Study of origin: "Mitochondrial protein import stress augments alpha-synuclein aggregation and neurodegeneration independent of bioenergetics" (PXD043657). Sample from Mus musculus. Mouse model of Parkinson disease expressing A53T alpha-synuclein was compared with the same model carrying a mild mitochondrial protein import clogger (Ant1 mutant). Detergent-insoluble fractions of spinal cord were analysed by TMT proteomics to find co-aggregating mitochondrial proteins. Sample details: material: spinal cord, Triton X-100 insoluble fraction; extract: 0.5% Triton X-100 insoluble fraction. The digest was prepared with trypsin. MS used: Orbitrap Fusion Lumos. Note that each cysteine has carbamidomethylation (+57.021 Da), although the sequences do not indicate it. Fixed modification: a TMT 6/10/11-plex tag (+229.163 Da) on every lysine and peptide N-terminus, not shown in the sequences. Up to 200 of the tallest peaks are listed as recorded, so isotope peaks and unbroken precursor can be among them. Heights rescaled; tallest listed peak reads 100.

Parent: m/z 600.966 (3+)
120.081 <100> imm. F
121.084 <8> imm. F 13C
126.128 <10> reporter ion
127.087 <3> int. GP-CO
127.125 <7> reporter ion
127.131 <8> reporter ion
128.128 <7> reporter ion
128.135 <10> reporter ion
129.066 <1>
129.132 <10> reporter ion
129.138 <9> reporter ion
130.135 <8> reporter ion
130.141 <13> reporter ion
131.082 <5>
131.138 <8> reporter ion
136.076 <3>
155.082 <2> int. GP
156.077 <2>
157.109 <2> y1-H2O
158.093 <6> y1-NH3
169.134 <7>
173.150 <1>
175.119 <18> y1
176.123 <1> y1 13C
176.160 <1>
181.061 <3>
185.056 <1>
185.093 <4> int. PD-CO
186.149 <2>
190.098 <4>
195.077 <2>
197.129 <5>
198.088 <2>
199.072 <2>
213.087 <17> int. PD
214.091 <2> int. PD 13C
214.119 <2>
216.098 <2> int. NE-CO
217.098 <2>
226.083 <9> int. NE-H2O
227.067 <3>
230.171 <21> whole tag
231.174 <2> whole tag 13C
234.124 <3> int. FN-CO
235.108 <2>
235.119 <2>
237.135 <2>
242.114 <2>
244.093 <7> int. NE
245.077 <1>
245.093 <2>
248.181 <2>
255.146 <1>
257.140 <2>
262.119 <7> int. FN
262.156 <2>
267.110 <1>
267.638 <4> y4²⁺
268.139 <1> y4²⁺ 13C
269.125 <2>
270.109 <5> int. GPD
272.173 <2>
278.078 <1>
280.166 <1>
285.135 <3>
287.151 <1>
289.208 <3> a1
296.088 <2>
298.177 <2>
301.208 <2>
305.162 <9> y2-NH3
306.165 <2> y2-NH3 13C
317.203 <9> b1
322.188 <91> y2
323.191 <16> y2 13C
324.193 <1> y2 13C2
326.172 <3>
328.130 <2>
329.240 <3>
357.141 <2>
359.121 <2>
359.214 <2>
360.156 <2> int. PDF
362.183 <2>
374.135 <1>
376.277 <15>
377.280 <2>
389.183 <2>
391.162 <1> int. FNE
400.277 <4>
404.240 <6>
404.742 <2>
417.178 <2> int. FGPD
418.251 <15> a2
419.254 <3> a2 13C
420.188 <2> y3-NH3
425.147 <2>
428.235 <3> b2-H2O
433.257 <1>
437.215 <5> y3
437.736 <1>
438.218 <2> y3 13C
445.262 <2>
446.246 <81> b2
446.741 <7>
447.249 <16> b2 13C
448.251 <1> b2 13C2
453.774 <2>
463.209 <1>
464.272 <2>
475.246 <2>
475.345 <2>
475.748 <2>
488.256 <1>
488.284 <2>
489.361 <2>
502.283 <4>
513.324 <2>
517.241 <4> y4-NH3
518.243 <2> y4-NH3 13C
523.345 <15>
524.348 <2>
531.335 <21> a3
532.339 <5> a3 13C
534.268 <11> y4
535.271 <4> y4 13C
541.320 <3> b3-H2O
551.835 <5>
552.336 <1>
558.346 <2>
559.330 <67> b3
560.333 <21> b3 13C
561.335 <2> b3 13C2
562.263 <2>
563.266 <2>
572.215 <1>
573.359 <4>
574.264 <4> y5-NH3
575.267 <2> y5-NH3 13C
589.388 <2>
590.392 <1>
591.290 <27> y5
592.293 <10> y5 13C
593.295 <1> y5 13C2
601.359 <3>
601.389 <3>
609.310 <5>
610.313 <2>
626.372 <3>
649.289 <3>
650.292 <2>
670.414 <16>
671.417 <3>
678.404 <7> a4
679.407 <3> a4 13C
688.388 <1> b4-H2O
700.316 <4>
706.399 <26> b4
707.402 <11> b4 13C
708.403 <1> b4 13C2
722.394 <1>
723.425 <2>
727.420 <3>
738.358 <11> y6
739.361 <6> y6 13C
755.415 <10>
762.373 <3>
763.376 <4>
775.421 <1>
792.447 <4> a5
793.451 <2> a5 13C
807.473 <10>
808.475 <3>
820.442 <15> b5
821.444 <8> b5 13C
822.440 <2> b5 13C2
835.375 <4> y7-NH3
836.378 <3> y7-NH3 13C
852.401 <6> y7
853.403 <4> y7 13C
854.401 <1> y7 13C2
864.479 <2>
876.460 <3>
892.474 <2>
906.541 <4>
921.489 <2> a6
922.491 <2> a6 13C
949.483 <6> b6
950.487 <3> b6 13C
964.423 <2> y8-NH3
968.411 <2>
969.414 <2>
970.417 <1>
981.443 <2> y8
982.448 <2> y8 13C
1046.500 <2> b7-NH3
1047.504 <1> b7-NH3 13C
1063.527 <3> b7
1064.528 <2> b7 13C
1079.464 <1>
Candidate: SEIFNENFGPDFR (0.99)
PTMs: only the fixed ones; Calculated monoisotopic mass: 1799.8682 Da; Share of listed intensity explained: 75%; Protein: Solute carrier family 12 member 2 (Slc12a2, P55012); Location: 463-475; Observed mass: 1799.876 Da; Residues the ladder does not order: none